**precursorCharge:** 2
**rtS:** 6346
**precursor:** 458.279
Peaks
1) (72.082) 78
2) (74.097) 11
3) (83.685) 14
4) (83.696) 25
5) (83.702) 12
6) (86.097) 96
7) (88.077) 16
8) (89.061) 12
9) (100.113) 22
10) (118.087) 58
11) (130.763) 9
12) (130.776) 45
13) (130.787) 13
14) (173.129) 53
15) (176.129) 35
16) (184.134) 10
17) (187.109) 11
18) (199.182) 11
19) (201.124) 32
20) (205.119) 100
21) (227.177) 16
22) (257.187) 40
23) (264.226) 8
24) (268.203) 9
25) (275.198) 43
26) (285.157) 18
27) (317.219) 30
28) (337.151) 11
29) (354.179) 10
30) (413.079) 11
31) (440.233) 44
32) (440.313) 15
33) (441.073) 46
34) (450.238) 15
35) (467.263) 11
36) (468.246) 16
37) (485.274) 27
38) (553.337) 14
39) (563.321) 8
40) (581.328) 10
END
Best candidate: SLGNLILSV (very high)
PTMs: none | Molecular formula: C41H74N10O13 | Monoisotopic mass: 914.5437 Da | Backbone bonds with an ion: 4 of 8 | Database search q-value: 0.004 | Protein: Rap1 GTPase-activating protein 2 (RAP1GAP2, Q684P5) | Protein positions: 175-183 | Order taken from the database: S1-L2, G3-L5
Ions assigned:
205.119	y2
86.097	imm. L/I
72.082	imm. V
118.087	y1
173.129	a2
201.124	b2
485.274	b5
285.157	int. LGN
468.246	b5-NH3
227.177	int. LI
467.263	b5-H2O
187.109	y2-H2O
199.182	int. LI-CO
581.328	b6-NH3
354.179	b4-H2O

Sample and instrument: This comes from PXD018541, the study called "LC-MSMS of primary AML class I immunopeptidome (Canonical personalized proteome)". The sample was sourced from Homo sapiens. Experimental condition: material: leukemic blasts; clinical group: acute myeloid leukemia; extract: MHC class I peptides. The experiment did not involve protease digestion of the sample. Which instrument? Q Exactive HF.